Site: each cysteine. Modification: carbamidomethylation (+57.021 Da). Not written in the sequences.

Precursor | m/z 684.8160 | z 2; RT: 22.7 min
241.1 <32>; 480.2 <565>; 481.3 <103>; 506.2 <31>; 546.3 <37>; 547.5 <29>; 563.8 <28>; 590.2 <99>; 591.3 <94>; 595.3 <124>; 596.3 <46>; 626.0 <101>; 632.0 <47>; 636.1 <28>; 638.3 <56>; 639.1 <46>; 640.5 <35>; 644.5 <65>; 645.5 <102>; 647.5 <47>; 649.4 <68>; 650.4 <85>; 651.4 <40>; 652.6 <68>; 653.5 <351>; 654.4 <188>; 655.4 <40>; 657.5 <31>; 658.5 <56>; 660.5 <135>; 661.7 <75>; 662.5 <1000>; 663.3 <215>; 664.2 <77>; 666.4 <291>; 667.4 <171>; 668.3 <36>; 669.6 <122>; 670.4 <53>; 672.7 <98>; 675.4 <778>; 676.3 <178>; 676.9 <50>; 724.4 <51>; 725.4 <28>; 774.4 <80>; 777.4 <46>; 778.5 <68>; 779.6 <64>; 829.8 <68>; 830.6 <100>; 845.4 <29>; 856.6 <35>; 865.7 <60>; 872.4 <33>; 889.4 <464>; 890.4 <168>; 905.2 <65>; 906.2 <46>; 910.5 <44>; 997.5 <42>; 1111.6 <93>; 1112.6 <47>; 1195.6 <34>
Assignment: TRNSWEDFTGR
Est. probability: 0.99
Alternatives: nothing close
Mods: none
Formula: C58H85N19O20
Calculated mass: 1367.6218 Da
Precursor mass error: -3.2 ppm
Share of listed intensity explained: 36%
Bonds covered: 6 of 10
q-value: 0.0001
Protein match: Large ribosomal subunit protein uL15/eL18 domain-containing protein (Tb05.6E7.1030, Q57U68)
Neutral mass: 1367.617 Da
Interpreted peaks:
241.1 <32> = b(2)-NH3; 480.2 <565> = y(4); 481.3 <103> = y(4) iso1; 506.2 <31> = unassigned; 546.3 <37> = unassigned; 547.5 <29> = unassigned; 563.8 <28> = unassigned; 590.2 <99> = unassigned; 591.3 <94> = unassigned; 595.3 <124> = y(5); 596.3 <46> = y(5) iso1; 626.0 <101> = unassigned; 632.0 <47> = unassigned; 636.1 <28> = unassigned; 638.3 <56> = unassigned; 639.1 <46> = unassigned; 640.5 <35> = unassigned; 644.5 <65> = unassigned; 645.5 <102> = unassigned; 647.5 <47> = unassigned; 649.4 <68> = unassigned; 650.4 <85> = unassigned; 651.4 <40> = unassigned; 652.6 <68> = unassigned; 653.5 <351> = unassigned; 654.4 <188> = unassigned; 655.4 <40> = unassigned; 657.5 <31> = unassigned; 658.5 <56> = unassigned; 660.5 <135> = unassigned; 661.7 <75> = unassigned; 662.5 <1000> = unassigned; 663.3 <215> = unassigned; 664.2 <77> = unassigned; 666.4 <291> = unassigned; 667.4 <171> = unassigned; 668.3 <36> = unassigned; 669.6 <122> = unassigned; 670.4 <53> = unassigned; 672.7 <98> = unassigned; 675.4 <778> = parent-H2O^2; 676.3 <178> = unassigned; 676.9 <50> = unassigned; 724.4 <51> = y(6); 725.4 <28> = y(6) iso1; 774.4 <80> = b(6); 777.4 <46> = unassigned; 778.5 <68> = unassigned; 779.6 <64> = unassigned; 829.8 <68> = unassigned; 830.6 <100> = unassigned; 845.4 <29> = unassigned; 856.6 <35> = unassigned; 865.7 <60> = unassigned; 872.4 <33> = b(7)-NH3; 889.4 <464> = b(7); 890.4 <168> = b(7) iso1; 905.2 <65> = unassigned; 906.2 <46> = unassigned; 910.5 <44> = y(7); 997.5 <42> = y(8); 1111.6 <93> = y(9); 1112.6 <47> = y(9) iso1; 1195.6 <34> = unassigned

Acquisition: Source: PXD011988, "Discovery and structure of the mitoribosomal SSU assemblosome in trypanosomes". Sample species: Trypanosoma brucei brucei TREU927. Conditions of this sample: strain: TREU927; material: affinity-purified mitoribosomal small subunit assembly intermediate. The proteins were cleaved with trypsin. For these measurements the instrument was LTQ Orbitrap Elite. Low-resolution MS/MS; allow 0.5 m/z on fragment masses.